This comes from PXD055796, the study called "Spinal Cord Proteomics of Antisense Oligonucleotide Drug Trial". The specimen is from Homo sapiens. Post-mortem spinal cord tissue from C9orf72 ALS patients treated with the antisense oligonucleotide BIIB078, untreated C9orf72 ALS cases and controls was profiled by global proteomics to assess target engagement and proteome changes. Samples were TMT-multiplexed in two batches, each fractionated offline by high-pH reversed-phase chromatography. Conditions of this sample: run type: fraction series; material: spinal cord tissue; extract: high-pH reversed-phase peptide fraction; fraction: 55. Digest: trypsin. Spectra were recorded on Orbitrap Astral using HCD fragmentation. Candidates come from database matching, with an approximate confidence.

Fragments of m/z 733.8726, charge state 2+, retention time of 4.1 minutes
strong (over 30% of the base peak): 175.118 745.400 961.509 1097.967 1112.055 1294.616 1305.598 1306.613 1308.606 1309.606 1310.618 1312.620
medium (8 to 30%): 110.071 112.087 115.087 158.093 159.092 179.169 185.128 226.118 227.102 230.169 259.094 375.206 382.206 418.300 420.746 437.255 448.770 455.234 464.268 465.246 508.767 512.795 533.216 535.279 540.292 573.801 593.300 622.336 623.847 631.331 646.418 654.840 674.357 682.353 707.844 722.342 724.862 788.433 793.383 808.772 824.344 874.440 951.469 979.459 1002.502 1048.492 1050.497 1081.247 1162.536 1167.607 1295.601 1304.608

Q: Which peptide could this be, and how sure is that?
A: (tmtpro)-C(cam)QEAWALER [confident, 99%]

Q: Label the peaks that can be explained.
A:
112.087,immonium R-NH3
158.093,y1-NH3
159.092,immonium W
175.118,y1
437.255,a1
465.246,b1
593.300,b2
674.357,y5
722.342,b3
724.862,precursor-H2O++
745.400,y6
793.383,b4
874.440,y7
951.469,a5
979.459,b5
1002.502,y8
1050.497,b6

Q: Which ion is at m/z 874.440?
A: The ion y7 gives the peak at m/z 874.440; it corresponds to the last 7 residues (EAWALER), charge 1+.